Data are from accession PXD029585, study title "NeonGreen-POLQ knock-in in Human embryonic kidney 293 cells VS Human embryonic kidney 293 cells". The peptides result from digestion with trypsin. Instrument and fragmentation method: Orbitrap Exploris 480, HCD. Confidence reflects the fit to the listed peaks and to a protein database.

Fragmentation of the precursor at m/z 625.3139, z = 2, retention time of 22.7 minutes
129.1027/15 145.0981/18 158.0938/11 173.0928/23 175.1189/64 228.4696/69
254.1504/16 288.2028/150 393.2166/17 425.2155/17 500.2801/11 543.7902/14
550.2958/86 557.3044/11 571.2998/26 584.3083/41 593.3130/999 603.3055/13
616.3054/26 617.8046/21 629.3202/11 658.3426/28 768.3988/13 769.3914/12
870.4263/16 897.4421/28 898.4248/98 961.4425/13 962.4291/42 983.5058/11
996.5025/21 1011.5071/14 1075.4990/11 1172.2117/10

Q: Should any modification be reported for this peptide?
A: Yes. Modification list: oxidation on M7.

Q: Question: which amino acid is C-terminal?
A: Arginine (R)

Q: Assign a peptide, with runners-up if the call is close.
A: ATVEREM(+15.99)ELR (99%)

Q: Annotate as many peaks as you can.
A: 593.3130 parent-CH4SO^2, 288.2028 y2, 898.4248 b8-CH4SO, 175.1189 y1, 962.4291 b8, 616.3054 parent-H2O^2, 173.0928 b2, 145.0981 a2, 425.2155 y6^2, 393.2166 y6-CH4SO^2, 254.1504 b3-H2O, 1011.5071 b9-CH4SO, 961.4425 y7-NH3, 158.0938 y1-NH3, 500.2801 y4-CH4SO, 1075.4990 b9, 557.3044 b5

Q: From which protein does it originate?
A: ATPase family AAA domain-containing protein 3A (ATAD3A, Q9NVI7), residues 172 to 181 (shared; other genes: 1).

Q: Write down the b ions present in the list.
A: b2, b5, b8 and b9.